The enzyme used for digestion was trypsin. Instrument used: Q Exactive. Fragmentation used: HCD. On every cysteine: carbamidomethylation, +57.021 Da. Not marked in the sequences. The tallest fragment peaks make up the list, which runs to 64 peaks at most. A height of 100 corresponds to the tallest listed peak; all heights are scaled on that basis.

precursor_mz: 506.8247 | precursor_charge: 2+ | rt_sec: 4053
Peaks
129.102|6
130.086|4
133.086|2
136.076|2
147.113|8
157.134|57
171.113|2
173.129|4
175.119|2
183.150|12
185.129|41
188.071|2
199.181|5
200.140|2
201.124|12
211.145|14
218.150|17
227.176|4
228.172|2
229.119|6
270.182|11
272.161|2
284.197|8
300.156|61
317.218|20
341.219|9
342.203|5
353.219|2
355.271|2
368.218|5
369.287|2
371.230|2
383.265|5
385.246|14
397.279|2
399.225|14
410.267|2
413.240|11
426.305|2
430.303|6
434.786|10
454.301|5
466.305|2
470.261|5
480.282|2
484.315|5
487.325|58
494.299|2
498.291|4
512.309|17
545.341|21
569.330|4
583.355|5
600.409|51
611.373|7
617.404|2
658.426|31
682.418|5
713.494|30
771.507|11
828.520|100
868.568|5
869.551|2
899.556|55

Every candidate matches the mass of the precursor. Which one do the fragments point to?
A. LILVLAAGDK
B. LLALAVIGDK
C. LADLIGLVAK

LADLIGLVAK, candidate C. Matches among the b and y ions: 3 for A, 3 for B and 12 for C.

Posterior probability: 0.99
Assigned peaks:
mz,ion
129.10,y1-H2O
130.09,y1-NH3
147.11,y1
157.13,a2
171.11,IG internal
185.13,b2
199.18,LI-CO internal
200.14,y2-H2O
201.12,y2-NH3
218.15,y2
227.18,LI internal
229.12,DL internal
270.18,GLV internal
272.16,a3
284.20,LIG internal
300.16,b3
317.22,y3
341.22,GLVA internal
342.20,DLI internal
383.27,IGLV internal
385.25,a4
397.28,LIGL internal
399.23,DLIG internal
413.24,b4
430.30,y4
487.33,y5
600.41,y6
713.49,y7
828.52,y8
899.56,y9